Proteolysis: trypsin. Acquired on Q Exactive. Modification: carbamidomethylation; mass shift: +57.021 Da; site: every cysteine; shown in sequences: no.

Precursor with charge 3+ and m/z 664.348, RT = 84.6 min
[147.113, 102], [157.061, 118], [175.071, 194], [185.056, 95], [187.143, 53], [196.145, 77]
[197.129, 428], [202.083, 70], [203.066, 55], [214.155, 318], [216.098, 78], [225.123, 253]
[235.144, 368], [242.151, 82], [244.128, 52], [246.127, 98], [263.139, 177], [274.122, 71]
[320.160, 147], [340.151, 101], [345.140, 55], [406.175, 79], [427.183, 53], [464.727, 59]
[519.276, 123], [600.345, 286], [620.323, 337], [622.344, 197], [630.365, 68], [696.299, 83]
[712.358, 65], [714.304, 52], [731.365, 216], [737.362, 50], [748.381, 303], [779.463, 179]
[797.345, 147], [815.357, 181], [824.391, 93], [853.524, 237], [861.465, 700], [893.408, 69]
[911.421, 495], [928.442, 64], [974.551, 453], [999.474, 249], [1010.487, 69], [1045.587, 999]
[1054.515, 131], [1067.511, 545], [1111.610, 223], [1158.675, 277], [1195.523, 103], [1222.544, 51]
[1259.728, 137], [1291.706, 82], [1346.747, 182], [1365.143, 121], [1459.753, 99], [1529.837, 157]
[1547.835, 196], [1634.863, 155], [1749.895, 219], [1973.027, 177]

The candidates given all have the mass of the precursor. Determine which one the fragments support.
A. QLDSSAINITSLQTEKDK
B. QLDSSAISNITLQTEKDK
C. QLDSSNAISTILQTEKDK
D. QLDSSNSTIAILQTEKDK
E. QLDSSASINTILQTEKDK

Candidate D. b and y ions that find a matching peak: 9 for A, 9 for B, 11 for C, 15 for D and 10 for E.

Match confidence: very high, 99%
Peaks accounted for:
y1: 147.113
SS-H2O internal: 157.061
SS internal: 175.071
DS-H2O internal: 185.056
SN internal: 202.083
DS internal: 203.066
a2: 214.155
b2-NH3: 225.123
b2: 242.151
y2-H2O: 244.128
b3-NH3: 340.151
b4-NH3: 427.183
y4: 519.276
y5: 620.323
y11^2: 630.365
b7-H2O: 714.304
y6-NH3: 731.365
y6: 748.381
b8-H2O: 815.357
y7: 861.465
b9-H2O: 928.442
y8: 974.551
b10-H2O: 999.474
y9: 1045.587
y10: 1158.675
y11: 1259.728
y12: 1346.747
y14-H2O: 1529.837
y14: 1547.835
y15: 1634.863
y16: 1749.895
Further peaks fit a co-eluting peptide: YVGVSSDSVGGFR [z=2] - b2 263.139, b3 320.160, y7 737.362, y8 824.391, y9 911.421, y10 1010.487, y11 1067.511